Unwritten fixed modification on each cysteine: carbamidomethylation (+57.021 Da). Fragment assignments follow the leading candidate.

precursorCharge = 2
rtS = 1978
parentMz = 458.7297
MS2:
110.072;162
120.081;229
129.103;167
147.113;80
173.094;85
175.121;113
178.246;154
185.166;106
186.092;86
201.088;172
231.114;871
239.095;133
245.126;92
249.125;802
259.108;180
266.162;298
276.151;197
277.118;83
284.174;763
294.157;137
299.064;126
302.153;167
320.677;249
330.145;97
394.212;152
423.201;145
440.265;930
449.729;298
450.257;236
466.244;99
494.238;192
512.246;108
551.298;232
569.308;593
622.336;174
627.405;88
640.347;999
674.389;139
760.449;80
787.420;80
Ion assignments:
147.113  y1 +K
284.174  y2 +H
440.265  y4 +GV
569.308  y5 +E
640.347  y6 +A
320.677  y6^2
787.420  y7 +F
394.212  y7^2
277.118  b2 +EF
129.103  y1-H2O
266.162  y2-H2O
551.298  y5-H2O
276.151  y5-H2O^2
622.336  y6-H2O
259.108  b2-H2O
330.145  b3-H2O
249.125  a2
449.729  precursor-H2O^2
173.094  internal-AE-CO
201.088  internal-AE
294.157  internal-GVH
423.201  internal-EGVH
110.072  immonium H
120.081  immonium F
Peptide call: EFAEGVHK
Probability correct: 99%
Close rivals: -
Mods: none; Molecular formula: C41H61N11O13; Calculated monoisotopic mass: 915.4450 Da; Matched intensity: 72%; Species: Caenorhabditis elegans; Measured neutral mass: 915.445 Da; Order not fixed by the main ion series: G5-V6

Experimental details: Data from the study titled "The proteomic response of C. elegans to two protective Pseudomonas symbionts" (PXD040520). Biological source: Caenorhabditis elegans. Sample details: material: whole body; genotype: wild type; treatment: Pseudomonas lurida MYb11; time: 12 h post L4 (young adult); medium: peptone-free medium plates. The peptides result from digestion with trypsin. Instrument: Orbitrap Fusion Lumos (fragmentation by HCD).